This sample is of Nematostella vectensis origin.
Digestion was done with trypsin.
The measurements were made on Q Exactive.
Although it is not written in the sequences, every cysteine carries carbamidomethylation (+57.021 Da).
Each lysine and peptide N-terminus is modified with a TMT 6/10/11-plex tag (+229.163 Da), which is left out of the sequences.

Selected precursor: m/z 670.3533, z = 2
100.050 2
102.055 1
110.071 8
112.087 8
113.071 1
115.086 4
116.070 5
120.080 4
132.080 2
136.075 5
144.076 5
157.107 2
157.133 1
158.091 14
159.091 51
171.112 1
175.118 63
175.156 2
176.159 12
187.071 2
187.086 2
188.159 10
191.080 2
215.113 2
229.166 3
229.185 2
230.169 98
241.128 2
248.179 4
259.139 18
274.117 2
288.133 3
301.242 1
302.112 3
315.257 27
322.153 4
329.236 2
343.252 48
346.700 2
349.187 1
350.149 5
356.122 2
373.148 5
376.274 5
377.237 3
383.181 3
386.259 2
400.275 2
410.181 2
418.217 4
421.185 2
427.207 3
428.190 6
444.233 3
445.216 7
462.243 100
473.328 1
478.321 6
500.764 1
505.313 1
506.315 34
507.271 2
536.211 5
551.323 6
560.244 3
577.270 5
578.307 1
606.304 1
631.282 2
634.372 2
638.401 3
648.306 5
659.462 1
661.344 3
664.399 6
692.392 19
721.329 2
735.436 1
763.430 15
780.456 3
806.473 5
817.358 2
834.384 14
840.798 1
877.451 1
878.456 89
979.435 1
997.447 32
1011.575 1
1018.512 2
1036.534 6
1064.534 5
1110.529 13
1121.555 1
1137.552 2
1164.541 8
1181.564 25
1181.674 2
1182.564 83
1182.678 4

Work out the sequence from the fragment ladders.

The precursor m/z of 670.3533 at charge 2+ translates to a neutral mass of 1338.692 Da.

y series, read from the C-terminus, beginning at water plus a proton (19.018):
y1 175.118: +156.100 = R
y3 462.243: +287.125 = possibly M + R, or T + W (order not shown)
y4 577.270: +115.027 = D
y5 648.306: +71.036 = A
y6 834.384: +186.078 = W
y7 997.447: +163.063 = Y
From: last y ion; to: whole peptide (MH+); difference: 342.25 = L/I with the terminal +229.16

The b-ion series, read from the N-terminus, with a start of 1.007 (one proton):
b1 343.252: +342.245 = L/I with the terminal +229.16
b2 506.315: +163.063 = Y
b3 692.392: +186.077 = W
b4 763.430: +71.038 = A
b5 878.456: +115.026 = D
b6 1064.534: +186.078 = W
From the final b ion to the whole peptide (MH+ minus water): 257.15 = possibly R + T (order not shown)

The complement of y 175.118 lies 101.05 from b 1064.534: T

Sequence matched: LYWADWTR (theoretical mass 1338.692 Da). Caveat: nothing in these steps tells L from I.

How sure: 0.99
Explained peaks: [(175.12, "y1+"), (462.24, "y3+"), (577.27, "y4+"), (648.31, "y5+"), (834.38, "y6+"), (997.45, "y7+"), (343.25, "b1+"), (506.32, "b2+"), (692.39, "b3+"), (763.43, "b4+"), (878.46, "b5+"), (1064.53, "b6+"), (157.11, "y1-H2O+"), (158.09, "y1-NH3+"), (259.14, "y2-NH3+"), (444.23, "y3-H2O+"), (445.22, "y3-NH3+"), (560.24, "y4-NH3+"), (631.28, "y5-NH3+"), (817.36, "y6-NH3+"), (979.44, "y7-H2O+"), (315.26, "a1+"), (478.32, "a2+"), (664.40, "a3+"), (735.44, "a4+"), (1036.53, "a6+"), (661.34, "p-H2O++"), (187.07, "int. AD"), (274.12, "int. DW-CO"), (288.13, "int. WT"), (302.11, "int. DW"), (322.15, "int. YW-CO"), (350.15, "int. YW"), (373.15, "int. WAD"), (421.19, "int. YWA"), (536.21, "int. YWAD"), (112.09, "imm. R-NH3"), (136.08, "imm. Y"), (159.09, "imm. W"), (230.17, "tag ion")]